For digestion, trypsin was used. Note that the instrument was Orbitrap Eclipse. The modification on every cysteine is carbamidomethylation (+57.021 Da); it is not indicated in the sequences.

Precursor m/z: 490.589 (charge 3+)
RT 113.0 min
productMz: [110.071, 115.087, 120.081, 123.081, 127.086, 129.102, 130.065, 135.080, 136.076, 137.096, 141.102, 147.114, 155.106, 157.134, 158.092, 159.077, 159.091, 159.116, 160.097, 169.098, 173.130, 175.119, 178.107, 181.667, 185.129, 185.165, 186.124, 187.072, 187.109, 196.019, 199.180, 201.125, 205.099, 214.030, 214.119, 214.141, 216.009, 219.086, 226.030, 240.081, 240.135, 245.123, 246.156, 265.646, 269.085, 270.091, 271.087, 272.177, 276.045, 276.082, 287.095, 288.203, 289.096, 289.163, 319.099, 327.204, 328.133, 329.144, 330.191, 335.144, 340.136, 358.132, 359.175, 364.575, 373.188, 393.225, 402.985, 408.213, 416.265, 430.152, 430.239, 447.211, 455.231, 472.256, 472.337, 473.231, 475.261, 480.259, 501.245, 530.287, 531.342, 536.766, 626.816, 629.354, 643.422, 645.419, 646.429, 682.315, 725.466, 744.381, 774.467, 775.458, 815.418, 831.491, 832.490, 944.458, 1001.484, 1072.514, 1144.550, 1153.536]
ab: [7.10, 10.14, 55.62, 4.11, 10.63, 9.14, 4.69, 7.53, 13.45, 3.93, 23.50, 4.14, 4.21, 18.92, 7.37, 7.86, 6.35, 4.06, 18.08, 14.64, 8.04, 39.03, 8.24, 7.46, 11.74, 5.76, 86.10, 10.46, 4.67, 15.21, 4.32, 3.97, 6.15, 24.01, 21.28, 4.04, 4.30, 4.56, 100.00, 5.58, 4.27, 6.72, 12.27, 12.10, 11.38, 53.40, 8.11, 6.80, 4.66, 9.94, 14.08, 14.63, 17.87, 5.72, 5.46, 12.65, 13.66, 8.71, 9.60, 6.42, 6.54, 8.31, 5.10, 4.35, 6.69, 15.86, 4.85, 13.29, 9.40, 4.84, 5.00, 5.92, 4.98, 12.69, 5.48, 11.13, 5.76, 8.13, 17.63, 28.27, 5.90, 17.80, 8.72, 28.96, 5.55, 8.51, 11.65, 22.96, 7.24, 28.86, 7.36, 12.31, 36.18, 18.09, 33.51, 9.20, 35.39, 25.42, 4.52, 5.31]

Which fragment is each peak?
a2 186.124
imm F 120.081
y1 175.119
y7 815.418
y9 1001.484
y5 629.354
y6 744.381
y4 530.287
y10 1072.514
b2 214.119
y10++ 536.766
y9++ 501.245
y3 393.225
y7++ 408.213
b3 327.204
y2 246.156
y4++ 265.646
y8 944.458
int. AAGE 329.144
y1-NH3 158.092
imm H 110.071

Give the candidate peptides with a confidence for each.
NVLAAGEADVHFAR (prob. 99%)

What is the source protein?
Conserved protein (Rv1598c, O06592), residues 84 to 97.

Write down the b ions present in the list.
b2 and b3.

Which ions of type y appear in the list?
y1, y2, y3, y4, y5, y6, y7, y8, y9 and y10.